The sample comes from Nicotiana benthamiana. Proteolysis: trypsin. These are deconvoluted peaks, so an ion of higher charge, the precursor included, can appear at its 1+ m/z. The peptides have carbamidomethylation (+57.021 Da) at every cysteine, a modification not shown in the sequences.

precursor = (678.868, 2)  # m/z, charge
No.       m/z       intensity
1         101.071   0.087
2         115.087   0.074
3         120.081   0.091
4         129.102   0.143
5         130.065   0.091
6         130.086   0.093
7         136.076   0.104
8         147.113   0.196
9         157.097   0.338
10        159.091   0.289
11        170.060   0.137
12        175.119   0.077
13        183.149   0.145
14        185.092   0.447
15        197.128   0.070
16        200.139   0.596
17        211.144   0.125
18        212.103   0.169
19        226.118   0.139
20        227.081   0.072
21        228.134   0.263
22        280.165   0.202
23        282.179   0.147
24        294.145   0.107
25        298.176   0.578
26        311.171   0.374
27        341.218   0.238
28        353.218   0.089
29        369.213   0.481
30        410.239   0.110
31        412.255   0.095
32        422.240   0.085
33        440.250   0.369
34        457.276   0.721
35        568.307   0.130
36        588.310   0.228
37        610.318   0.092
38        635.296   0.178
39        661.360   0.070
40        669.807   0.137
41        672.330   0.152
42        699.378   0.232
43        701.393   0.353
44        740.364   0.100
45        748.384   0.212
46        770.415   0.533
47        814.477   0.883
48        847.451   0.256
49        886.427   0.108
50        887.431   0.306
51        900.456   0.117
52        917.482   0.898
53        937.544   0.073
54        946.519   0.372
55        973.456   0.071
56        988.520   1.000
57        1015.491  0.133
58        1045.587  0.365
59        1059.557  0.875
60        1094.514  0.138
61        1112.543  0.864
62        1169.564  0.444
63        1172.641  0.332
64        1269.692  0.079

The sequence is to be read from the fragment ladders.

The precursor ion at m/z 678.868 carries charge 2+, so its neutral mass is 1355.721 Da.

y series, C-terminal end first, starting from the mass of water plus a proton (19.018):
y1 147.113: +128.095 = K
y 457.276: +310.163 = an unread stretch
y 699.378: +242.102 = tentatively N + Q, order unknown
y 770.415: +71.037 = A
y 917.482: +147.067 = F
y 988.520: +71.038 = A
y 1059.557: +71.037 = A
y 1172.641: +113.084 = L/I
y 1269.692: +97.051 = P
Remaining mass between the last y ion and MH+: 87.04 = S

The b series goes from the N-terminus, and its starting value is a proton (1.007):
b2 185.092: +184.085 = tentatively P + S, order unknown
b3 298.176: +113.084 = L/I
b4 369.213: +71.037 = A
b5 440.250: +71.037 = A
b 900.456: +460.206 = an unread stretch

These singly charged ions give only part of the sequence: SPLAAFA[242.102 Da][310.163 Da]K. L stands for leucine or isoleucine, which have the same mass.

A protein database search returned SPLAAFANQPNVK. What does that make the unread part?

Gap 242.102 -> NQ (242.102)
Gap 310.163 -> PNV (310.164)
The peptide's calculated mass is 1355.720 Da.

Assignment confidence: 0.99
Fragment assignments:
101.071 → Q immonium
120.081 → F immonium
129.102 → y1-H2O
130.086 → y1-NH3
147.113 → y1
157.097 → a2
183.149 → PL-CO internal
185.092 → b2
211.144 → PL internal
212.103 → PN internal
226.118 → QP internal
280.165 → b3-H2O
282.179 → PLA internal
298.176 → b3
311.171 → PNV internal
341.218 → a4
353.218 → PLAA internal
369.213 → b4
412.255 → a5
422.240 → b5-H2O
440.250 → b5
457.276 → y4
568.307 → y5-NH3
699.378 → y6
770.415 → y7
900.456 → b9
917.482 → y8
988.520 → y9
1059.557 → y10
1172.641 → y11
1269.692 → y12